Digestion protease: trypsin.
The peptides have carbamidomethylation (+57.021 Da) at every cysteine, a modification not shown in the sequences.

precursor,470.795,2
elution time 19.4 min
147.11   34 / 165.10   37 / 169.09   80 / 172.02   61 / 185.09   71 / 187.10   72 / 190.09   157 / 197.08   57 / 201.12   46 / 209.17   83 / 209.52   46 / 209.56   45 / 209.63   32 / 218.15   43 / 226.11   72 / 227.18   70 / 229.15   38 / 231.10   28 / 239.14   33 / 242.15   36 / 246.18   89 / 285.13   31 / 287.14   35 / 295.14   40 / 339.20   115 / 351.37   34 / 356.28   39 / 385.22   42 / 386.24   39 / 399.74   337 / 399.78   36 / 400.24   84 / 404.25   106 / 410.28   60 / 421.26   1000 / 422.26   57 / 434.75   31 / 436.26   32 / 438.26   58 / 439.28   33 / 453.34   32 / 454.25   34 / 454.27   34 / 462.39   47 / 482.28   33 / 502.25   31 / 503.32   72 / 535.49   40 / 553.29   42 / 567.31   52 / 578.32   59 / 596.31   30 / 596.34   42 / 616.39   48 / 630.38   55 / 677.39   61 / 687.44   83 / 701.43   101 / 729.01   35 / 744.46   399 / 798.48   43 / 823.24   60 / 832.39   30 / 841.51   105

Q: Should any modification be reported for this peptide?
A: No, nothing to report.

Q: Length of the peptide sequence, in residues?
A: Number of residues: 10.

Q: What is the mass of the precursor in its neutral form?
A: (m/z − 1.00728) × 2 = 939.575 Da.

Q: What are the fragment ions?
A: {"y2 +VK": 246.18, "y4 +GT": 404.25, "y5 +V": 503.32, "y6 +L": 616.39, "y7 +A": 687.44, "y8 +G": 744.46, "y9 +P": 841.51, "y9^2": 421.26, "b5": 438.26, "y2-17": 229.15, "y4-18": 386.24, "b8-18": 677.39, "a5": 410.28, "int. GAL": 242.15, "int. PGAL": 339.20}

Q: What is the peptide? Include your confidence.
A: VPGALVGTVK
Probability: 0.99
Lower-ranked matches: nothing close

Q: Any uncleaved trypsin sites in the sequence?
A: Zero.